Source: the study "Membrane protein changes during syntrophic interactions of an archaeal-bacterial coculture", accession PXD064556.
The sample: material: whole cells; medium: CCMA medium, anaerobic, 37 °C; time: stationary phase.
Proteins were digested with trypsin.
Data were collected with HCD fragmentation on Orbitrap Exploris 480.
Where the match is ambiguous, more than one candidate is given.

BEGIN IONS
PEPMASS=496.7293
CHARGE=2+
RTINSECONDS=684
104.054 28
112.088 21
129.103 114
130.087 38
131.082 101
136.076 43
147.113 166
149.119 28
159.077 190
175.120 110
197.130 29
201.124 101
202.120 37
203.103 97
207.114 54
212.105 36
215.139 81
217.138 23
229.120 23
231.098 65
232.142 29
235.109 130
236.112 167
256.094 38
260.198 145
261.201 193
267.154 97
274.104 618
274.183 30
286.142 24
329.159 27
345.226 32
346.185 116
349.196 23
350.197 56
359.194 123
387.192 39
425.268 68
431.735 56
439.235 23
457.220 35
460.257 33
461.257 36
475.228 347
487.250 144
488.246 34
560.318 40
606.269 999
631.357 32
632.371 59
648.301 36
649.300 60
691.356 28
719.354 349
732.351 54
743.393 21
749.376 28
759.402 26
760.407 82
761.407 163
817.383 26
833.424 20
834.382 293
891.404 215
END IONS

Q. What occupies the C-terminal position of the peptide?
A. Arginine, symbol R.

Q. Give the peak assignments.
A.
m/z 175.120: y1
m/z 232.142: y2
m/z 346.185: y3
m/z 475.228: y4
m/z 606.269: y5
m/z 719.354: y6
m/z 834.382: y7
m/z 891.404: y8
m/z 159.077: b2
m/z 274.104: b3
m/z 387.192: b4
m/z 329.159: y3-NH3
m/z 457.220: y4-H2O
m/z 256.094: b3-H2O
m/z 131.082: a2
m/z 359.194: a4
m/z 201.124: internal DI-CO
m/z 229.120: internal DI
m/z 286.142: internal GDI
m/z 104.054: immonium M
m/z 112.088: immonium R-NH3

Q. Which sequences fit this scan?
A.
1) TGDIMENGR (prob. 99%)

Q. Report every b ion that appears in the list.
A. b2, b3 and b4.

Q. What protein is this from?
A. 3-isopropylmalate dehydrogenase (leuB, Q726X1, Nitratidesulfovibrio vulgaris), residues 333 to 341.